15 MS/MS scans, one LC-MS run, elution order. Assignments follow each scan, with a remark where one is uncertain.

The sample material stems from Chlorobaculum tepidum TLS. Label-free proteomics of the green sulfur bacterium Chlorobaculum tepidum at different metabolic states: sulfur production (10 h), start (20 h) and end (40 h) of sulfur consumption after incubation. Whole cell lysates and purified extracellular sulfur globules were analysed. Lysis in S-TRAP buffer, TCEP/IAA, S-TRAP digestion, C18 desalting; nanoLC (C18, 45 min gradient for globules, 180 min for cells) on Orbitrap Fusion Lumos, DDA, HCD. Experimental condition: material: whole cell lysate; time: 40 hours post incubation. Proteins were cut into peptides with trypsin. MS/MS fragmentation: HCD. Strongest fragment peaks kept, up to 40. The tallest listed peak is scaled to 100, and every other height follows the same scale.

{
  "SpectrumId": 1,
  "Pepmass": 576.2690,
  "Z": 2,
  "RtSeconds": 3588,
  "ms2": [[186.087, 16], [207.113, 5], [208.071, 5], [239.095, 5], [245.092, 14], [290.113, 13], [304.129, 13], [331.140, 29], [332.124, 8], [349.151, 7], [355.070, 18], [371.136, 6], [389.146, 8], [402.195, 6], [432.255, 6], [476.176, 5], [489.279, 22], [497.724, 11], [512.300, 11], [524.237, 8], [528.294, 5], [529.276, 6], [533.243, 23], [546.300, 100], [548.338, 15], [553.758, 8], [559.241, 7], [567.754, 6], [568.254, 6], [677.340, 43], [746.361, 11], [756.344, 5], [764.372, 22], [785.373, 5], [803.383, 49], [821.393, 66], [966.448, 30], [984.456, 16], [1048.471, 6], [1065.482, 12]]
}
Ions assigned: y4 (432.255), y5 (489.279), y6 (546.300), y7 (677.340), y8 (746.361), y9 (803.383), y9 2+ (402.195), y10 (966.448), b2 (186.087), b3 (349.151), y6-H2O (528.294), y6-NH3 (529.276), y9-H2O (785.373), b3-H2O (331.140), b3-NH3 (332.124), b4-NH3 (389.146), p-NH3 2+ (567.754), internal YGS[-18.0106] (290.113), p-NH3 2+ M+1 (568.254)
Best match: NAYGS[-18.0106]MGGGSLR (confidence 55%); something else (confidence 45%)

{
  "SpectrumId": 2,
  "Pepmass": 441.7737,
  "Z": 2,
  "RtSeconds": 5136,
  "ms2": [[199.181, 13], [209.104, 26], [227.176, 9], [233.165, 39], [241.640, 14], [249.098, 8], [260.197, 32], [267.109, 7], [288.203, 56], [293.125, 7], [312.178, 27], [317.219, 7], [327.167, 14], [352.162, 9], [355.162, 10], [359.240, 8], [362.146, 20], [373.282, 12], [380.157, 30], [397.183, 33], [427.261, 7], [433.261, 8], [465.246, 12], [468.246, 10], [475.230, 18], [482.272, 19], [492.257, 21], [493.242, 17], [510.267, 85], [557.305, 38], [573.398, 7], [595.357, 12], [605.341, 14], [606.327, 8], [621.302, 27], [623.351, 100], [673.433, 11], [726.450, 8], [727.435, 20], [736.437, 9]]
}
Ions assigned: y2 (260.197), y3 (373.282), b4 (397.183), b5 (510.267), b6 (623.351), b7 (736.437), b4-NH3 (380.157), b5-H2O (492.257), b5-NH3 (493.242), b6-H2O (605.341), b6-NH3 (606.327), a5 (482.272), a6 (595.357), p-NH3 2+ (433.261), internal IL-CO (199.181), internal IL (227.176)
Best match: PGQNILLK (confidence 60%); something else (confidence 40%)

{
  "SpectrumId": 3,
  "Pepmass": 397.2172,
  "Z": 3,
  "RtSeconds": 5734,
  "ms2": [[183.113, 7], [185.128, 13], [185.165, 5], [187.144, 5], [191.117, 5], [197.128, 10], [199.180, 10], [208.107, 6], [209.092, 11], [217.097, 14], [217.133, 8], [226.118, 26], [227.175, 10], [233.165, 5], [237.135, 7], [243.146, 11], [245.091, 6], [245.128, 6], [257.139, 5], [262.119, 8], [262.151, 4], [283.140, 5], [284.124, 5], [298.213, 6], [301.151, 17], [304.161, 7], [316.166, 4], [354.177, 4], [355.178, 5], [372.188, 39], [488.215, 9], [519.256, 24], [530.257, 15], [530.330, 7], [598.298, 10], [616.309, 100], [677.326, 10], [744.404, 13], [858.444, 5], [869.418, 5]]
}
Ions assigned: y3 (301.151), y4 (372.188), y5 (519.256), y6 (616.309), y7 (744.404), y8 (858.444), b2 (185.128), y3-H2O (283.140), y3-NH3 (284.124), y4-H2O (354.177), internal PF-CO (217.133), internal NK (243.146), internal PF (245.128), internal FN (262.119), internal PFA (316.166)
Best match: ALFNKPFAN[-17.0265]GK (confidence 75%); something else (confidence 25%)

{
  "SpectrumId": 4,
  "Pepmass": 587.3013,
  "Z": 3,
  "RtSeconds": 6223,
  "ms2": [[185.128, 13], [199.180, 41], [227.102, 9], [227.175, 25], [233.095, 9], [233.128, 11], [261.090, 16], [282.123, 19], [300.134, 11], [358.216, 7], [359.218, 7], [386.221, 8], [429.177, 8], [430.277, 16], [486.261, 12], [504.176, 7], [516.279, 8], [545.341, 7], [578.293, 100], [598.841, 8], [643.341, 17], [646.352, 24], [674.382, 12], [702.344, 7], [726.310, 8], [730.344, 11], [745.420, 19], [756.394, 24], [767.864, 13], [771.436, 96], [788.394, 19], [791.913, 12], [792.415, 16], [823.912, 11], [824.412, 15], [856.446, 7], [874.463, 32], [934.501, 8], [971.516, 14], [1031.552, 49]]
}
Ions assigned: none made
Best match: unidentified

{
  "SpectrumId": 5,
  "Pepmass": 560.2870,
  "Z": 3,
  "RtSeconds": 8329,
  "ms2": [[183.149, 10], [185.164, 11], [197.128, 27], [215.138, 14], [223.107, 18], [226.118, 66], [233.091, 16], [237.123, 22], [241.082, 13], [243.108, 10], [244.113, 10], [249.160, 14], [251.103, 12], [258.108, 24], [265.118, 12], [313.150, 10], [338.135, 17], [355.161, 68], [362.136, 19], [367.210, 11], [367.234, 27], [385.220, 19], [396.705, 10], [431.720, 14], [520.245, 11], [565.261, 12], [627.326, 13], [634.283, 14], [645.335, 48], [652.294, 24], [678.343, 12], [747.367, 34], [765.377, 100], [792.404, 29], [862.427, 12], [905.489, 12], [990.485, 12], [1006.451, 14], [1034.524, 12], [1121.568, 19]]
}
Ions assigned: y3 (385.220), y6 (792.404), y6 2+ (396.705), y7 (905.489), y9 (1121.568), b6 (645.335), b9 (1034.524), y3-H2O (367.210), a2 (197.128)
Best match: [-18.0106]-EIGIYSEIFPYHTK (confidence 35%); something else (confidence 65%)

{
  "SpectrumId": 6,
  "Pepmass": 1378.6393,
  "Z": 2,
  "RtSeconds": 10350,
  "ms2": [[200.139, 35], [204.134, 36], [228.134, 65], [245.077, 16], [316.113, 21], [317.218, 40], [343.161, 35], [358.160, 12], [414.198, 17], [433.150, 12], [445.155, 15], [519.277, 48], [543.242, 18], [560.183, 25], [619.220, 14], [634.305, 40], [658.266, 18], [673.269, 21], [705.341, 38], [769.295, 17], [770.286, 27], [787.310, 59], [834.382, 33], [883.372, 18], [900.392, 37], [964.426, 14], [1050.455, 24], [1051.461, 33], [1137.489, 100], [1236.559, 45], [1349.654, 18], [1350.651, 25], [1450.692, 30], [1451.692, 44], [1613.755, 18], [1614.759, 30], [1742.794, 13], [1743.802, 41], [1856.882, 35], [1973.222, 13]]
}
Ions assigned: y2 (204.134), y3 (317.218), y5 (519.277), y6 (634.305), y7 (705.341), y8 (834.382), y10 (1050.455), y11 (1137.489), y12 (1236.559), y13 (1349.654), y14 (1450.692), y15 (1613.755), y16 (1742.794), b2 (228.134), b3 (343.161), b4 (414.198), b5 (543.242), b6 (658.266), b7 (787.310), b8 (900.392), b7-H2O (769.295), b7-NH3 (770.286), b8-NH3 (883.372), a2 (200.139), internal ED (245.077), internal DAE (316.113), internal DEI (358.160), internal AEDE (445.155), y10 M+1 (1051.461), y13 M+1 (1350.651), y14 M+1 (1451.692), y15 M+1 (1614.759), y16 M+1 (1743.802)
Best match: NLDAEDEIIEYTLVSSEEADSDLGK with an M+1 precursor (confidence 99%)
Molecular formula: C116H183N27O50
Theoretical neutral mass: 2754.2607 Da

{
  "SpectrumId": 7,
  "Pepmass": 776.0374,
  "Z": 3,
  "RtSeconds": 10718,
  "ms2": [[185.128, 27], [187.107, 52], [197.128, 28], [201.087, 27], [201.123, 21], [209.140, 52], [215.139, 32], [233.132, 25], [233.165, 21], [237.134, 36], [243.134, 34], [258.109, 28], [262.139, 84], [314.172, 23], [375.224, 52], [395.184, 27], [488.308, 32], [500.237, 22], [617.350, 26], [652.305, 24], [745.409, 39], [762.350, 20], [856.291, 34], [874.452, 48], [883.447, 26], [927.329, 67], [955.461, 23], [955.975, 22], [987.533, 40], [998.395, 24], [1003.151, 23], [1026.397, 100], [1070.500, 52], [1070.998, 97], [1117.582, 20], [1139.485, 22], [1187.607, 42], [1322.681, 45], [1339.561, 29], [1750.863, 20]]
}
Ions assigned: y2 (262.139), y3 (375.224), y4 (488.308), y5 (617.350), y6 (745.409), y7 (874.452), y8 (987.533), y10 (1187.607), y19 2+ (1070.500), b2 (187.107), b8 (856.291), b9 (927.329), b10 (1026.397), b11 (1139.485), b13 (1339.561), internal LA (185.128), internal AE (201.087), internal EL-CO (215.139), internal EL (243.134), internal EQ (258.109), internal LAE (314.172), internal ELEQ (500.237), y19 2+ M+1 (1070.998)
Best match: SVDDTNSDAVLAELEQEILDK and a sodium ion in place of a proton (+21.982 Da), position not fixed by the fragments (confidence 90%)

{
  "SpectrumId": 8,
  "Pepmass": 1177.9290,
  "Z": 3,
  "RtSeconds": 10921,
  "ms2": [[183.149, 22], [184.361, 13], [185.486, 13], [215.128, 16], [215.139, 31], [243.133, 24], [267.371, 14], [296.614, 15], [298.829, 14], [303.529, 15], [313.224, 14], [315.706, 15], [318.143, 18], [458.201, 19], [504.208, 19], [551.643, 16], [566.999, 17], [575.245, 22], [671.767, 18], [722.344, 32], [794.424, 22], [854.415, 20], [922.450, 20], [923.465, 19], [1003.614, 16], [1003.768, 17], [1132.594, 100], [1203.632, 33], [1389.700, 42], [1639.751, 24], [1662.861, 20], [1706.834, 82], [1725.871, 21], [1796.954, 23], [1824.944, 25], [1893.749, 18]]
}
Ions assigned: y7 (722.344), y9 (922.450), y11 (1132.594), y12 (1203.632), y14 (1389.700), y17 (1706.834), b2 (243.133), b6 (794.424), b14 (1725.871), b15 (1824.944), a2 (215.139), internal PGY (318.143), internal PGYGE (504.208), internal PGYGEA (575.245)
Best match: ELFTFRPGQFLM[+15.9949]LEVPGYGEAPISISSATSNR with an M+1 precursor (confidence 80%); ELFTFRP[+15.9949]GQFLMLEVPGYGEAPISISSATSNR with an M+1 precursor (confidence 5%)

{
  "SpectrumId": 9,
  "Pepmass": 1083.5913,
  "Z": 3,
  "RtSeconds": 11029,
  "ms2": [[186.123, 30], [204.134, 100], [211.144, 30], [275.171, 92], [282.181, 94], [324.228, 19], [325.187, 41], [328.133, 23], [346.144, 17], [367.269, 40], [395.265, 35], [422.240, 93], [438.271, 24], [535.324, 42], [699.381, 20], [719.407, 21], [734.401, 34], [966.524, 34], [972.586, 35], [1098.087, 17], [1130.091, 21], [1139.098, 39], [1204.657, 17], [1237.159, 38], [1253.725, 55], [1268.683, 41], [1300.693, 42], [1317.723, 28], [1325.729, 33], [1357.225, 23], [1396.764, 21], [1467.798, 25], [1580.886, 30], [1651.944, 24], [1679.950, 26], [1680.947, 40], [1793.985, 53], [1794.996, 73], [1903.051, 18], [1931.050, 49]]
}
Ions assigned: y2 (204.134), y3 (275.171), y4 (422.240), y5 (535.324), y8 2+ (438.271), y9 (972.586), y12 (1317.723), b3 (282.181), b4 (395.265), b12 (1396.764), b13 (1467.798), b13 2+ (734.401), b14 (1580.886), b15 (1679.950), b16 (1793.985), b17 (1931.050), b23 2+ (1300.693), b24 2+ (1357.225), y2-H2O (186.123), y12-CH4SO (1253.725), b20-NH3 2+ (1130.091), a4 (367.269), a15 (1651.944), a17 (1903.051), internal PL (211.144), internal PLI (324.228), internal PVQ (325.187), internal PTM[+15.9949]-H2O (328.133), internal PTM[+15.9949] (346.144), b15 M+1 (1680.947), b16 M+1 (1794.996)
Best match: APLIFQDLDRLNAIVNHPTM[+15.9949]PVQIIFAGK with an M+1 precursor (confidence 70%); APLIFQDLDRLNAIVN[+0.9840]HPTM[+15.9949]PVQIIFAGK (confidence 25%)

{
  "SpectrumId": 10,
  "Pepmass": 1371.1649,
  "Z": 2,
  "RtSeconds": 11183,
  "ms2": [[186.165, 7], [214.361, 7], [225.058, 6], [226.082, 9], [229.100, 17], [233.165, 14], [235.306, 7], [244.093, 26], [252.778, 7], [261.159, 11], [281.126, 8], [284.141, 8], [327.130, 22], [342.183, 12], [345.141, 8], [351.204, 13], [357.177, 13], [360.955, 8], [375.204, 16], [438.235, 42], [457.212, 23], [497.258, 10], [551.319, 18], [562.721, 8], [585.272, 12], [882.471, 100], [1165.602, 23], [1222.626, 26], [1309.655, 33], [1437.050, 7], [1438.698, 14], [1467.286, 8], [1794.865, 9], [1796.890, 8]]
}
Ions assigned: y3 (351.204), y4 (438.235), y5 (551.319), y8 (882.471), y10 (1165.602), y11 (1222.626), y12 (1309.655), y13 (1438.698), y16 (1794.865), b2 (261.159), b3 (375.204), a2 (233.165), internal NE-H2O (226.082), internal PM (229.100), internal NE (244.093), internal PW (284.141), internal NET-H2O (327.130), internal PML (342.183), internal NET (345.141), internal LNE (357.177), internal PMLD (457.212), internal PMLDQ (585.272)
Best match: FLNETPMLDQLESGPWPSFISGFK with an M+1 precursor (confidence 75%); FLN[+0.9840]ETPMLDQLESGPWPSFISGFK (confidence 10%); something else (confidence 15%)

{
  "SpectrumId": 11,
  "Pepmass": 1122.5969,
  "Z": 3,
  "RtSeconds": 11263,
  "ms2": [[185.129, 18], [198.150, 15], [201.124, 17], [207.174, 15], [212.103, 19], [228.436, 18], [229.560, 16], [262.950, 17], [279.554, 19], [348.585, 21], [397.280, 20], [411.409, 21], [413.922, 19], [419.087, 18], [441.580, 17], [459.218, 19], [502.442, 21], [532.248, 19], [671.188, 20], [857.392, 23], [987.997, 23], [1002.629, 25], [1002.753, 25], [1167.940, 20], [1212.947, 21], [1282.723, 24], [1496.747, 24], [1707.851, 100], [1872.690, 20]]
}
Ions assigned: y4 (532.248), y13 (1496.747), y15 (1707.851), b13 (1282.723)
Best match: GAALMALNKGLELYVIPNGYAGLYNLLNQDR with an M+1 precursor (confidence 60%); something else (confidence 40%)

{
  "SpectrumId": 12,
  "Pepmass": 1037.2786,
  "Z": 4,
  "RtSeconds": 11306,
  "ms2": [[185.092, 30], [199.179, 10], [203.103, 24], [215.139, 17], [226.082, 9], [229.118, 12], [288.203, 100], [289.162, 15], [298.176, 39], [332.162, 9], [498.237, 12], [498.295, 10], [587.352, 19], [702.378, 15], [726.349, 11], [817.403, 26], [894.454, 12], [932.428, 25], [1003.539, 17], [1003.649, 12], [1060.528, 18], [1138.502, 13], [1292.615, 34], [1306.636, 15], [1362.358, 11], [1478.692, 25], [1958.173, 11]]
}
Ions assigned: y2 (288.203), y5 (587.352), y6 (702.378), y7 (817.403), y8 (932.428), y9 (1060.528), y11 (1292.615), y12 (1478.692), y18 3+ (726.349), b2 (203.103), b2-H2O (185.092), b3-H2O (298.176), b5-H2O (498.295), internal TL (215.139), internal VE (229.118), internal LSM (332.162)
Best match: TTLLSMISGILRPNEGSVVVENQDIWTMKDDDLADLR with an M+1 precursor (confidence 85%); something else (confidence 15%)
Molecular formula: C178H294N48O61S2
Theoretical neutral mass: 4144.0820 Da

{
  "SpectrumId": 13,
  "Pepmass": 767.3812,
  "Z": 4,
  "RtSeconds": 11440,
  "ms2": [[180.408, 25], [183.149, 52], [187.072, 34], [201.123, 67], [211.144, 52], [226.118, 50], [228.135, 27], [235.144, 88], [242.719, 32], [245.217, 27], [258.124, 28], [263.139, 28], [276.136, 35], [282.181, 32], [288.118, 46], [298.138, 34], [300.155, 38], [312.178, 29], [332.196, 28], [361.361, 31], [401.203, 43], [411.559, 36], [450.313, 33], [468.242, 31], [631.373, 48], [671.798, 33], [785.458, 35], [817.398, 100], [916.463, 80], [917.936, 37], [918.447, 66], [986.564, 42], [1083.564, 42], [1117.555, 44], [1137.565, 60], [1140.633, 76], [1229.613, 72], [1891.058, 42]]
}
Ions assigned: y2 (312.178), y7 (817.398), y8 (916.463), y16 2+ (917.936), b2 (201.123), y11-CH4SO (1229.613), b3-H2O (298.138), internal TDA (288.118), internal DAL (300.155), internal TDAL (401.203)
Best match: VTDALITNFQQPETTLM[+15.9949]MVVSAFAEHR with an M+1 precursor (confidence 30%); VTDALITNFQQPETTLMM[+15.9949]VVSAFAEHR with an M+1 precursor (confidence 25%); something else (confidence 45%)

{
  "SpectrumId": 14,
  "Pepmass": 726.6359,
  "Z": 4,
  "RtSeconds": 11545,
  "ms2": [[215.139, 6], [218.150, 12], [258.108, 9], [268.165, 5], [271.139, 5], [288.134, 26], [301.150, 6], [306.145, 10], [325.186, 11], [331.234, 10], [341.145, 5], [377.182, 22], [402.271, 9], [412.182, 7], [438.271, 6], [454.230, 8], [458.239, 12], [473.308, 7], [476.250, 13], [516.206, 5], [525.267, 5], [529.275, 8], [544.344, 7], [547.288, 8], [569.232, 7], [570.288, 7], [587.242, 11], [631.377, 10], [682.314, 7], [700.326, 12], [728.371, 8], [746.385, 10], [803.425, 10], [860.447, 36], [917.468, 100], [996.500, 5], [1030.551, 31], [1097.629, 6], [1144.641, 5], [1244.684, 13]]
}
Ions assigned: y2 (218.150), y3 (331.234), y4 (402.271), y5 (473.308), y6 (544.344), y7 (631.377), y9 (803.425), y10 (860.447), y11 (917.468), y12 (1030.551), y14 (1244.684), b3 (306.145), b4 (377.182), b5 (476.250), b6 (547.288), b8 (746.385), b3-H2O (288.134), b5-H2O (458.239), b6-H2O (529.275), b8-H2O (728.371), internal IT (215.139), internal ADA (258.108), internal AQA (271.139), internal SAAA (301.150)
Best match: GTFAVAQALADATAEGAITIIGGGDSAAAIAK with an M+1 precursor (confidence 99%)
Molecular formula: C126H208N34O44
Theoretical neutral mass: 2901.5084 Da

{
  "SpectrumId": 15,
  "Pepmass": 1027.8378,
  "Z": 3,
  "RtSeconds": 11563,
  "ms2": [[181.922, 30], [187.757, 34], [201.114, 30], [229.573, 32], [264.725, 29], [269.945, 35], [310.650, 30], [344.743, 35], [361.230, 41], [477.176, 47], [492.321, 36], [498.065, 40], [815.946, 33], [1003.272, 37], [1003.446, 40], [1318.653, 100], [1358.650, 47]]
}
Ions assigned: none made
Best match: unassigned